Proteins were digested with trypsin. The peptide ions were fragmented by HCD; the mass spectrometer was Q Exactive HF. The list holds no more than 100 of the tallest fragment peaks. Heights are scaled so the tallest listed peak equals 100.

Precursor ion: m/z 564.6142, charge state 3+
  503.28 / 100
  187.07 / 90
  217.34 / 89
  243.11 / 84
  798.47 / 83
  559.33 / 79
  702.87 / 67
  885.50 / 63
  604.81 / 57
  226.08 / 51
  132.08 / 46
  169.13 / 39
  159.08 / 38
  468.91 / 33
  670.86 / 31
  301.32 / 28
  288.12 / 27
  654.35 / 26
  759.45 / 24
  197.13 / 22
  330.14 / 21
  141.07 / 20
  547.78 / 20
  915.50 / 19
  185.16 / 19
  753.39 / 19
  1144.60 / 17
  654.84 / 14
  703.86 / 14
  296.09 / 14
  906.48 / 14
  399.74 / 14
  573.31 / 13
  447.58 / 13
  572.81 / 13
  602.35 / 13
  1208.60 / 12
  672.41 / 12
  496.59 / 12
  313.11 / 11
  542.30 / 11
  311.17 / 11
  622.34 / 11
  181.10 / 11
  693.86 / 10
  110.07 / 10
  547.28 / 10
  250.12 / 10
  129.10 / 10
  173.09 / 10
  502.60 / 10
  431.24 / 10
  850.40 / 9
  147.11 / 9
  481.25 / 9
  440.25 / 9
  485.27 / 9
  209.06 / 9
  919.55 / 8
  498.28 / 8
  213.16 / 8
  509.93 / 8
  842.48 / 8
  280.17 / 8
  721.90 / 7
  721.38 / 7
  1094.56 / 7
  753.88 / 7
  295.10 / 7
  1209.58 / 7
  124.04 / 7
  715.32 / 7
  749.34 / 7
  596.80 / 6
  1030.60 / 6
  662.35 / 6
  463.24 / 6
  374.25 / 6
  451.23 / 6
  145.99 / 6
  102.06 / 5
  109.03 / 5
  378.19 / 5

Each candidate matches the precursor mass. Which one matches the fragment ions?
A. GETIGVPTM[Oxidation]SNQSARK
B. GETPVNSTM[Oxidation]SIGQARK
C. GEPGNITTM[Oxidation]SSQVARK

B fits best.

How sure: 0.90
Peak labels: immonium E 102.06, y1-H2O 129.10, y1 147.11, a2 159.08, b2 187.07, y5^2+ 280.17, b3 288.12, internal PVN 311.17, y3 374.25, y13^3+ 468.91, y14^3+ 502.60, y5-NH3 542.30, y10^2+ 547.78, y5 559.33, y11-CH4SO^2+ 572.81, y11-CH4SO^2+ 13C 573.31, y11^2+ 604.81, y12-CH4SO^2+ 622.34, y12^2+ 654.35, y13-CH4SO^2+ 670.86, y6 672.41, y13-H2O^2+ 693.86, y13^2+ 702.87, y14^2+ 753.39, y7 759.45, y8-CH4SO 842.48, y8 906.48, y10 1094.56, y11-CH4SO 1144.60, y11 1208.60